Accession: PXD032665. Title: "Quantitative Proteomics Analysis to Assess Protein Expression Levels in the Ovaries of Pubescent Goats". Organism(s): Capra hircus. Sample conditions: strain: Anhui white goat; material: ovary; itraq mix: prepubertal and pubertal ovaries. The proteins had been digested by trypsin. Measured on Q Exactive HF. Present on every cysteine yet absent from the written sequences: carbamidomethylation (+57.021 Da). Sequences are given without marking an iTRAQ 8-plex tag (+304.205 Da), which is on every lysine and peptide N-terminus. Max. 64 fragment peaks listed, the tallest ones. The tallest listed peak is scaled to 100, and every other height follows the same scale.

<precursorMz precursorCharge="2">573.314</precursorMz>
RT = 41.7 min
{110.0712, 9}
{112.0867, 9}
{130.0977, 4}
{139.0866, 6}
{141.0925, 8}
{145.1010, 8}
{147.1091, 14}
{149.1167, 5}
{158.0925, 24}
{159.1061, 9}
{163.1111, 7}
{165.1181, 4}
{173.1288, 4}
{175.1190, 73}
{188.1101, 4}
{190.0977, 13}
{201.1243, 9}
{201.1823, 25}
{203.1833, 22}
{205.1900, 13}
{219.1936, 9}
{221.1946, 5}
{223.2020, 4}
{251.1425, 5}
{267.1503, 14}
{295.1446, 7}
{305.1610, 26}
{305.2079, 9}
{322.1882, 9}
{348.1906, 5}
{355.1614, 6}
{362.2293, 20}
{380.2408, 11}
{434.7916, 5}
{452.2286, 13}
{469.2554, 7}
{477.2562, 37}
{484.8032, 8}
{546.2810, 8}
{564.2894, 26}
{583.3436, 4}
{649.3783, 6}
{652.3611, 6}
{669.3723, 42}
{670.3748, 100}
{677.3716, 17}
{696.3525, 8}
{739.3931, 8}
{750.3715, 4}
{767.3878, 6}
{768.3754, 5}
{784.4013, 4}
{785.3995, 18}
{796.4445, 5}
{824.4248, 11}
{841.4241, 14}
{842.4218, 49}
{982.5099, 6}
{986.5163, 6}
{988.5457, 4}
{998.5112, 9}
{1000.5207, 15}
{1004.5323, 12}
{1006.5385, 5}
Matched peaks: 112.0867 immonium R-NH3; 158.0925 y1-NH3; 175.1190 y1; 305.1610 y2-NH3; 322.1882 y2; 348.1906 int. SLF; 362.2293 b1; 452.2286 y3-NH3; 469.2554 y3; 477.2562 b2; 546.2810 b3-H2O; 564.2894 b3; 649.3783 a4; 669.3723 y5; 677.3716 b4; 784.4013 y6
Best hit: GN(deam)SLFFR (99%)
Chemical formula: C46[13C]7H80N13[15N]O14
Theoretical neutral mass: 1144.6184 Da
Intensity explained: 38%
Organism: Capra hircus
Observed mass: 1144.613 Da